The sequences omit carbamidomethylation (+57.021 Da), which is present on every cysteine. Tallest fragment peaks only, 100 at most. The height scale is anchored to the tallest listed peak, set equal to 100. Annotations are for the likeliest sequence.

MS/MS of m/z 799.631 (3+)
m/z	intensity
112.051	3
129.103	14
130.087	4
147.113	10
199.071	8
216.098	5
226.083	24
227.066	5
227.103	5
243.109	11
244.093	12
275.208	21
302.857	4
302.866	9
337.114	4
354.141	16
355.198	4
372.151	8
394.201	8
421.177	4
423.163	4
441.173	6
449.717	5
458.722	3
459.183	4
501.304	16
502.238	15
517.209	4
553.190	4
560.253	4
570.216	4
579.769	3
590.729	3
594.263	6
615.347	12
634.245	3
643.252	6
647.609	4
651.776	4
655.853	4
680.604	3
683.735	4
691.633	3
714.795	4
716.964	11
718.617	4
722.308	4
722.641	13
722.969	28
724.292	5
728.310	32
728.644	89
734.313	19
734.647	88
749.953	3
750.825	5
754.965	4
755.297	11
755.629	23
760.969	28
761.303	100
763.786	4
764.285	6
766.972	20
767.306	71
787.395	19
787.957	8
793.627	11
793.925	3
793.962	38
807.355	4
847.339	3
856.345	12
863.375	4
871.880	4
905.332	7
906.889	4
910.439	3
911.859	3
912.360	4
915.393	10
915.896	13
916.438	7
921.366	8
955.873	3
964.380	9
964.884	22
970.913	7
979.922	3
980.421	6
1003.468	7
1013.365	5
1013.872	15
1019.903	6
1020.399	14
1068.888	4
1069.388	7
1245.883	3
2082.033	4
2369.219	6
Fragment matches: 147.113 y1, 275.208 y2, 501.304 y4, 615.347 y5, 787.395 y7, 394.201 y7++, 916.438 y8, 458.722 y8++, 1003.468 y9, 502.238 y9++, 643.252 y11++, 905.332 y16++, 1013.365 y18++, 244.093 b2, 372.151 b3, 459.183 b4, 129.103 y1-H2O, 130.087 y1-NH3, 449.717 y8-H2O++, 594.263 y11-H3PO4++, 634.245 y11-H2O++, 651.776 y12-H3PO4++, 763.786 y14-H3PO4++, 856.345 y16-H3PO4++, 964.380 y18-H3PO4++, 1068.888 y19-NH3++, 226.083 b2-H2O, 227.066 b2-NH3, 354.141 b3-H2O, 441.173 b4-H2O, 570.216 b5-H2O, 216.098 a2, 766.972 parent-H3PO4+++, 793.627 parent-H2O+++, 793.962 parent-NH3+++, 355.198 PEK internal, 764.285 y14-H3PO4++ iso1, 1069.388 y19-NH3++ iso1
Candidates:
  ENQSEGKGS(+79.97)DS(+79.97)DSEGDNPEKK | 0.99
Elemental formula: C86H139N27O49P2
Calculated monoisotopic mass: 2395.8690 Da
Bond coverage: 12 of 20
Stretches of unproven order: E1-N2, G6-D10, S11-D12, G15-D16, P18-E19

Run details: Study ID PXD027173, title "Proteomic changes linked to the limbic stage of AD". The sample was obtained from Homo sapiens. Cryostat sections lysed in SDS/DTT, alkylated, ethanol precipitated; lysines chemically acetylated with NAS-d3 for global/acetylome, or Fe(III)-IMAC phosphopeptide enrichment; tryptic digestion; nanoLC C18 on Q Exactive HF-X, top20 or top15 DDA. Sample details: material: brain tissue, entorhinal cortex; clinical group: Alzheimer's disease (Braak stage III-IV); extract: Fe(III)-IMAC phosphopeptide enrichment. Protease used: trypsin. Ions fragmented via HCD.